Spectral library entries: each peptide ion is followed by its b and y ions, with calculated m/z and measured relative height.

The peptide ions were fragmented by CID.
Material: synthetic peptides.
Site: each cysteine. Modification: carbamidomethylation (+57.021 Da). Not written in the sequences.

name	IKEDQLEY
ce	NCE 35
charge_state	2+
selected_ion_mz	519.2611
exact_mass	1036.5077
# M/Z, relative abundance, Annotation
182.081, 475, y1
242.186, 82, b2
243.632, 65, b4^2
311.124, 82, y2
364.203, 16, b6^2
371.229, 65, b3
424.208, 115, y3
428.724, 655, b7^2
462.719, 33, y7^2
486.256, 180, b4
552.266, 33, y4
614.314, 246, b5
667.293, 16, y5
727.398, 344, b6
796.336, 131, y6
856.441, 999, b7
924.431, 33, y7

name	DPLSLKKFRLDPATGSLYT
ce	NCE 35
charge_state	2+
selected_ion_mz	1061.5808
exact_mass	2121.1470
# M/Z, relative abundance, Annotation
641.314, 20, y6
654.382, 20, b6
741.427, 20, b13^2
782.477, 20, b7
791.951, 70, b14^2
809.404, 420, y8
820.462, 20, b15^2
855.483, 90, y15^2
863.978, 40, b16^2
898.999, 30, y16^2
920.520, 170, b17^2
924.431, 30, y9
929.545, 20, b8
955.541, 20, y17^2
1002.052, 320, b18^2
1004.067, 999, y18^2
1037.515, 10, y10
1085.647, 20, b9
1193.616, 30, y11
1198.731, 240, b10
1313.758, 559, b11
1340.684, 70, y12
1468.779, 70, y13
1481.848, 30, b13
1596.874, 20, y14

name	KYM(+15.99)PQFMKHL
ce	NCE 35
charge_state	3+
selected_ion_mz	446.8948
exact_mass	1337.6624
# M/Z, relative abundance, Annotation
132.102, 143, y1
264.652, 20, y4^2
269.161, 326, y2
292.166, 82, b2
332.660, 61, b5^2
338.186, 122, y5^2
397.256, 265, y3
402.215, 41, y6^2
406.194, 41, b6^2
439.201, 122, b3
450.742, 61, y7^2
524.259, 204, y8^2
528.296, 265, y4
536.254, 82, b4
604.291, 734, b9^2
605.791, 999, y9^2
664.312, 122, b5
675.365, 428, y5
811.381, 41, b6
900.476, 163, y7
1070.516, 41, b8

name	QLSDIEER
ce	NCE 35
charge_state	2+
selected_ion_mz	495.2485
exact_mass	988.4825
# M/Z, relative abundance, Annotation
242.150, 133, b2
304.162, 333, y2
374.677, 266, y6^2
431.219, 133, y7^2
433.204, 999, y3
546.288, 333, y4
661.315, 133, y5
748.347, 400, y6

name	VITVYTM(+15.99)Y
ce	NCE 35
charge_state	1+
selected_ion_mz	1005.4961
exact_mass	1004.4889
# M/Z, relative abundance, Annotation
314.207, 12, b3
329.117, 176, y2
413.276, 71, b4
430.164, 388, y3
576.339, 294, b5
593.228, 999, y4
677.387, 223, b6
692.296, 388, y5
793.344, 540, y6
824.422, 540, b7
906.428, 24, y7

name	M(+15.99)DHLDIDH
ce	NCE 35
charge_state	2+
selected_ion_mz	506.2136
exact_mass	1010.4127
# M/Z, relative abundance, Annotation
156.077, 270, y1
257.110, 20, b4^2
263.070, 130, b2
271.104, 170, y2
306.653, 30, y5^2
314.623, 20, b5^2
371.165, 50, b6^2
375.182, 819, y6^2
384.188, 430, y3
400.129, 190, b3
428.679, 100, b7^2
432.696, 250, y7^2
499.215, 250, y4
513.213, 80, b4
612.299, 480, y5
628.240, 679, b5
741.324, 240, b6
749.358, 320, y6
856.351, 999, b7
864.385, 110, y7

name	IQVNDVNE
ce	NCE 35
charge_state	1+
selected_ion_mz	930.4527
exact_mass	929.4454
# M/Z, relative abundance, Annotation
341.218, 40, b3
455.261, 50, b4
476.199, 20, y4
570.288, 280, b5
590.242, 150, y5
669.357, 999, b6
689.310, 370, y6
783.400, 410, b7
817.369, 40, y7

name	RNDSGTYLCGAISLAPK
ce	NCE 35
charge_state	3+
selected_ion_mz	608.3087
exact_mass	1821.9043
# M/Z, relative abundance, Annotation
244.166, 240, y2
258.163, 10, y5^2
314.705, 10, y6^2
315.203, 180, y3
316.143, 40, b6^2
378.734, 20, y8^2
386.178, 10, b3
397.675, 40, b7^2
428.287, 90, y4
454.217, 170, b8^2
458.750, 170, y9^2
515.319, 300, y5
530.232, 40, b5
534.232, 180, b9^2
562.743, 70, b10^2
596.823, 390, y11^2
598.262, 260, b11^2
628.403, 160, y6
631.279, 60, b6
647.347, 20, y12^2
654.804, 250, b12^2
675.858, 30, y13^2
698.320, 220, b13^2
699.440, 100, y7
719.374, 40, y14^2
754.862, 310, b14^2
756.461, 330, y8
776.887, 60, y15^2
790.380, 999, b15^2
794.343, 130, b7
833.909, 40, y16^2
838.907, 80, b16^2
907.427, 80, b8
916.492, 150, y9
1029.576, 20, y10
1195.516, 20, b11

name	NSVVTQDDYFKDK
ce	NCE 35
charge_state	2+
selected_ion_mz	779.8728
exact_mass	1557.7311
# M/Z, relative abundance, Annotation
262.140, 40, y2
301.151, 290, b3
390.235, 50, y3
400.219, 90, b4
465.714, 20, y7^2
501.267, 30, b5
537.303, 90, y4
580.267, 90, y9^2
629.325, 160, b6
649.307, 10, b11^2
679.335, 350, y11^2
700.366, 260, y5
722.851, 160, y12^2
744.352, 100, b7
815.393, 240, y6
859.379, 80, b8
930.420, 240, y7
1022.443, 30, b9
1058.479, 190, y8
1159.527, 999, y9
1169.511, 30, b10
1258.595, 569, y10
1297.606, 20, b11
1357.663, 60, y11
1412.633, 90, b12